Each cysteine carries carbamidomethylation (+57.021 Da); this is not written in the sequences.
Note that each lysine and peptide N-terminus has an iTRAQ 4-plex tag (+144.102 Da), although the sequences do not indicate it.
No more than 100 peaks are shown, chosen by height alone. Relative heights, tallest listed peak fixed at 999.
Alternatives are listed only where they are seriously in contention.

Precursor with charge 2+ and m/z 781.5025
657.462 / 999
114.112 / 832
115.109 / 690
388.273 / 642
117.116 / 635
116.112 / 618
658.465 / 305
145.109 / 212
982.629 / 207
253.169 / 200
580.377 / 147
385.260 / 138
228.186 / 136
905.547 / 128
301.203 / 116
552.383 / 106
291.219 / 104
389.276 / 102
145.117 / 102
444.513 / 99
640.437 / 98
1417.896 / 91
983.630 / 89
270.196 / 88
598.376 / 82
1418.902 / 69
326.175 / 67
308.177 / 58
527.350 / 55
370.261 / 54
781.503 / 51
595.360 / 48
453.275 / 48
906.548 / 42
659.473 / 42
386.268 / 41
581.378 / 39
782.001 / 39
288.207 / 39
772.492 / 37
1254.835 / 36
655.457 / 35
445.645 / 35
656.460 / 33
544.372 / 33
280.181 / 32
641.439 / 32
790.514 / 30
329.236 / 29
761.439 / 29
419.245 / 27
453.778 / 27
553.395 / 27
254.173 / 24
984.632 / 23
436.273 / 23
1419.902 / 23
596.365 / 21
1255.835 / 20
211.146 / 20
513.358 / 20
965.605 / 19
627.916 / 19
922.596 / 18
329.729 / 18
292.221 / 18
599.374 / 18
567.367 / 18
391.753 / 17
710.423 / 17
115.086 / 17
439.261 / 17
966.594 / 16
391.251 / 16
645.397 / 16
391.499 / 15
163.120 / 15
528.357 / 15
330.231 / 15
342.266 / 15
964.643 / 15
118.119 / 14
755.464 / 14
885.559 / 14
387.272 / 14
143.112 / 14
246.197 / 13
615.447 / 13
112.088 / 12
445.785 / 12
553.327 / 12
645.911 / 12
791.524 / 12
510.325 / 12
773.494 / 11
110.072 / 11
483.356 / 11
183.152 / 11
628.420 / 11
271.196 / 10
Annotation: 291.219 y1 | 388.273 y2 | 544.372 y3 | 657.462 y4 | 329.236 y4++ | 772.492 y5 | 982.629 y7 | 1254.835 y8 | 627.916 y8++ | 308.177 b1 | 580.377 b2 | 790.514 b4 | 905.547 b5 | 453.275 b5++ | 370.261 y2-H2O | 527.350 y3-NH3 | 640.437 y4-NH3 | 755.464 y5-NH3 | 965.605 y7-NH3 | 280.181 a1 | 552.383 a2 | 781.503 p++ | 183.152 internal PL-CO | 211.146 internal PL | 270.196 internal LR | 326.175 internal PLD | 439.261 internal PLDL | 595.360 internal PLDLR | 598.376 internal KPLD | 112.088 imm R-NH3 | 114.112 reporter ion | 115.109 reporter ion | 116.112 reporter ion | 117.116 reporter ion | 118.119 reporter ion isotope | 292.221 y1 isotope | 389.276 y2 isotope | 453.778 b5++ isotope | 528.357 y3-NH3 isotope | 581.378 b2 isotope | 596.365 internal PLDLR isotope | 599.374 internal KPLD isotope | 628.420 y8++ isotope | 641.439 y4-NH3 isotope | 658.465 y4 isotope | 659.473 y4 2nd isotope | 773.494 y5 isotope | 782.001 p++ isotope | 791.524 b4 isotope | 906.548 b5 isotope | 983.630 y7 isotope | 984.632 y7 2nd isotope | 1255.835 y8 isotope
Peptide: YKPLDLRPK 90%
Modified residues: only the fixed ones; Chemical formula: C65[13C]9H124N17[15N]3O16; Mass error: +12.0 ppm; Bond coverage: 7 of 8; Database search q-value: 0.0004; From protein: Large ribosomal subunit protein uL29 (RPL35, P42766); Location: 78-86; Protein's organism: Homo sapiens; Measured neutral mass: 1560.990 Da; Residues the ladder does not order: P3-L4

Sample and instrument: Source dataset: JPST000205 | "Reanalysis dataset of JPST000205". In terms of species, the sample is from Homo sapiens. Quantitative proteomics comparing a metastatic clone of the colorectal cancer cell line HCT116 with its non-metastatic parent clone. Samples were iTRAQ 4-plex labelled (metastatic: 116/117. Experimental condition: strain: HCT116; material: cells; health: colorectal cancer; itraq mix: metastatic clone (116, 117) vs non-metastatic parent clone (114, 115). Proteins were proteolysed with trypsin. The experiment used LTQ Orbitrap Velos as its mass spectrometer.